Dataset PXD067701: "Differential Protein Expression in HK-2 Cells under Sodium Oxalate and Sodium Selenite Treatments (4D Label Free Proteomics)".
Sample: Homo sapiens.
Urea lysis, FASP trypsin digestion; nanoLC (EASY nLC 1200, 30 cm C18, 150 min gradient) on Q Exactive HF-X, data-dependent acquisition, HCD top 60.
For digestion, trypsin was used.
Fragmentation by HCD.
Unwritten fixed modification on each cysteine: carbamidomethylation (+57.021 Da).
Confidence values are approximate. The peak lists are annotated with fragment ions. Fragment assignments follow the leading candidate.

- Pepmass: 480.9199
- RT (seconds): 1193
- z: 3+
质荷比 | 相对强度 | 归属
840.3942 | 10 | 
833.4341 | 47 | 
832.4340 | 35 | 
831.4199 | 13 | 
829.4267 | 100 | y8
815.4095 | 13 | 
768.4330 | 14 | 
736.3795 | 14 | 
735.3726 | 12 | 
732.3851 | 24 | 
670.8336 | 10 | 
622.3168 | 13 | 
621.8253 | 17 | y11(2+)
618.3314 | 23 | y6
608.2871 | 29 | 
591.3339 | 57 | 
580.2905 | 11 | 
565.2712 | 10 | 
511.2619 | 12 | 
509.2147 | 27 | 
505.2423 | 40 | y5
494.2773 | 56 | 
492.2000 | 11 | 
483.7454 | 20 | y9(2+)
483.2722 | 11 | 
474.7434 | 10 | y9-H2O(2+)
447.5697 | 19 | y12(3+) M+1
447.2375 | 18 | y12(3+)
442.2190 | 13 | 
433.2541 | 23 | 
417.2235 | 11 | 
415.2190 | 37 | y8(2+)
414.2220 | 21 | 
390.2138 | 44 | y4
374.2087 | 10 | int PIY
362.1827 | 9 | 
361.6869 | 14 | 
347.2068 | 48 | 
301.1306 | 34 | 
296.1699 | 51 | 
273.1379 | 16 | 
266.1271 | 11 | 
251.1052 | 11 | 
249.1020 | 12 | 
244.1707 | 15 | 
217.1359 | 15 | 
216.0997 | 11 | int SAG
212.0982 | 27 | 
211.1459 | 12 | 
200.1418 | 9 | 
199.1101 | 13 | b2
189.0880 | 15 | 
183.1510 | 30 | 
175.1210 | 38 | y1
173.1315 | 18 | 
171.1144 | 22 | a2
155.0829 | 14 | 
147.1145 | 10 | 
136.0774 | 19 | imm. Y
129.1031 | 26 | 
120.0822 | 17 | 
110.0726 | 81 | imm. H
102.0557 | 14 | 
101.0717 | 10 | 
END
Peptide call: TPIYHPNIDSAGR [very strong, 99%]
Precursor mass error: +15.3 ppm
Matched intensity: 36%
Bond coverage: 8 of 12
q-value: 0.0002
Protein match: Ubiquitin-conjugating enzyme E2 T (UBE2T, Q9NPD8)
Residues: 72-84
Species: Homo sapiens
Neutral mass: 1439.738 Da
Specificity: one end was not made by the enzyme
Order not fixed by the main ion series: I3-Y4, P6-N7, S10-G12